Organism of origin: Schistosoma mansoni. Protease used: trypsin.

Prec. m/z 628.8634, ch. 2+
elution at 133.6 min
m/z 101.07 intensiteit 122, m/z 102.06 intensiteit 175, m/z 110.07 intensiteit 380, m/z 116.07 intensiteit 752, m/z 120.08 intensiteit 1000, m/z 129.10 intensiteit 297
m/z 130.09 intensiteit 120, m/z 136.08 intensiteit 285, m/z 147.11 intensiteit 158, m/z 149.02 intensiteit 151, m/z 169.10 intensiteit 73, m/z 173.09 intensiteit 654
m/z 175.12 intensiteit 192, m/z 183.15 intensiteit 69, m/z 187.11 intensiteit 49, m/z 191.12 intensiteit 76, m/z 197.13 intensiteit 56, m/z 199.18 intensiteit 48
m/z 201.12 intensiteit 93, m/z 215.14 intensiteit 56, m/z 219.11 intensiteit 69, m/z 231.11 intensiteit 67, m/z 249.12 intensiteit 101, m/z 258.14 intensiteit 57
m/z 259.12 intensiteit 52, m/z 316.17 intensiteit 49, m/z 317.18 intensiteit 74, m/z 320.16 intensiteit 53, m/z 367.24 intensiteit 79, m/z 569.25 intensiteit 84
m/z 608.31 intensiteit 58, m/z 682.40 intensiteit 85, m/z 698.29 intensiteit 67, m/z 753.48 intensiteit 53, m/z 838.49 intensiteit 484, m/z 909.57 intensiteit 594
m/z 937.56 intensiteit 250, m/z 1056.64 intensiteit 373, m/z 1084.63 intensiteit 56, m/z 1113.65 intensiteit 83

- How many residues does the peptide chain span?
  Its length is 12 residues.

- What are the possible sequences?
  PLRPAFVGVFGP 99%

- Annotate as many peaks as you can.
  116.07 y1+ | 120.08 immonium F | 169.10 int. PA | 173.09 y2+ | 183.15 a2+ | 191.12 int. AF-CO | 219.11 int. AF | 316.17 int. PAF | 320.16 y3+ | 367.24 b3+ | 682.40 b6+ | 838.49 b8+ | 909.57 a9+ | 937.56 b9+ | 1056.64 a10+ | 1084.63 b10+

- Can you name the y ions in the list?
  y1, y2 and y3.